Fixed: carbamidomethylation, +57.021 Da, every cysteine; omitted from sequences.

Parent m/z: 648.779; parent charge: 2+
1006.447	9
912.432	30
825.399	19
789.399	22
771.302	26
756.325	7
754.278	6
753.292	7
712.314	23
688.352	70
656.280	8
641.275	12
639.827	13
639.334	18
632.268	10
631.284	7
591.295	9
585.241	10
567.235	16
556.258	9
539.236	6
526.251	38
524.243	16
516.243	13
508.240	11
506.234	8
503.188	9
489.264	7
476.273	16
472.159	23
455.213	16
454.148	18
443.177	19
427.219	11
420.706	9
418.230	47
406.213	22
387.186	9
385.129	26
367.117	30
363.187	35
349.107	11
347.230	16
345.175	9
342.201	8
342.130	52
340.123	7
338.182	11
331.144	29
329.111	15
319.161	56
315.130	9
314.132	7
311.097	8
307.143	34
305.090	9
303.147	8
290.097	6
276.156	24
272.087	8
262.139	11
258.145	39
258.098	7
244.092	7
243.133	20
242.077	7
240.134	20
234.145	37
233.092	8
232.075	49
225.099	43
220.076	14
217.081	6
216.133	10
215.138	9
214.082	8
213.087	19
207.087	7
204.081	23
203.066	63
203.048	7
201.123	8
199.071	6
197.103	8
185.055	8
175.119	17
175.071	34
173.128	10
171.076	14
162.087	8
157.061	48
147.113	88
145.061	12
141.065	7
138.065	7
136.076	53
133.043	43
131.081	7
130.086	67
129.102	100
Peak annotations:
m/z 129.102: y1-H2O
m/z 130.086: y1-NH3
m/z 133.043: a1
m/z 136.076: imm Y
m/z 147.113: y1
m/z 220.076: a2
m/z 258.145: y2-H2O
m/z 276.156: y2
m/z 338.182: HSI internal
m/z 345.175: y3-H2O
m/z 363.187: y3
m/z 367.117: b3-H2O
m/z 385.129: b3
m/z 387.186: SIAD internal
m/z 454.148: b4-H2O
m/z 472.159: b4
m/z 508.240: y4-H2O
m/z 516.243: y9-H2O++
m/z 526.251: y4
m/z 567.235: b5-H2O
m/z 585.241: b5
m/z 641.275: y5
m/z 656.280: b6
m/z 712.314: y6
m/z 753.292: b7-H2O
m/z 771.302: b7
m/z 825.399: y7
m/z 912.432: y8
Putative peptide: CSHSIADYSEK - 99%
Intensity explained: 40%; Taxon: Treponema denticola; Measured neutral mass: 1295.543 Da; Stretches of unproven order: C1-H3

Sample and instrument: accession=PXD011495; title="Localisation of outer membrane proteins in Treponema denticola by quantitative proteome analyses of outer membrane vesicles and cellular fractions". The specimen is from Treponema denticola ATCC 35405. Experimental condition: strain: ATCC 35405. Digestion was done with trypsin. Spectra were acquired on Q Exactive.